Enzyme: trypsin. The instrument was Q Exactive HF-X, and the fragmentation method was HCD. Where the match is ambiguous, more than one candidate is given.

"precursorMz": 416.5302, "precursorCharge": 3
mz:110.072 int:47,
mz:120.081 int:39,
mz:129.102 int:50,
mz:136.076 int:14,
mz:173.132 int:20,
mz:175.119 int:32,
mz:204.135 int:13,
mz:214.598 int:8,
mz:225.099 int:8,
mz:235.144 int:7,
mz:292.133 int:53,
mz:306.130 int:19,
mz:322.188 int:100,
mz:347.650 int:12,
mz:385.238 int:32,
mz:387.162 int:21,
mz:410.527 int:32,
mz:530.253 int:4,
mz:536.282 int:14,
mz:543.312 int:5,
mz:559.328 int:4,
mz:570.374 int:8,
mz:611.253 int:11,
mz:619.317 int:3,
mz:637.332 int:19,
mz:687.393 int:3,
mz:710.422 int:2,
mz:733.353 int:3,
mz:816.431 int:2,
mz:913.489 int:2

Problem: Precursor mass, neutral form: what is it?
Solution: 1246.569 Da, i.e. (m/z − 1.00728) × 3.

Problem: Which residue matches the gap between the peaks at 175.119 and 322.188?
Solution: Peak-to-peak difference 147.069; matches phenylalanine (F), residue mass 147.068.

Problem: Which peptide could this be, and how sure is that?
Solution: DRDSHTVDFR (confidence 99%)

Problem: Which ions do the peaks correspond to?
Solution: 110.072 (imm H), 120.081 (imm F), 175.119 (y_1), 225.099 (SH internal), 306.130 (b_5++), 322.188 (y_2), 347.650 (b_6-H2O++), 387.162 (b_3), 410.527 (precursor-H2O+++), 536.282 (y_4), 611.253 (b_5), 619.317 (y_5-H2O), 637.332 (y_5)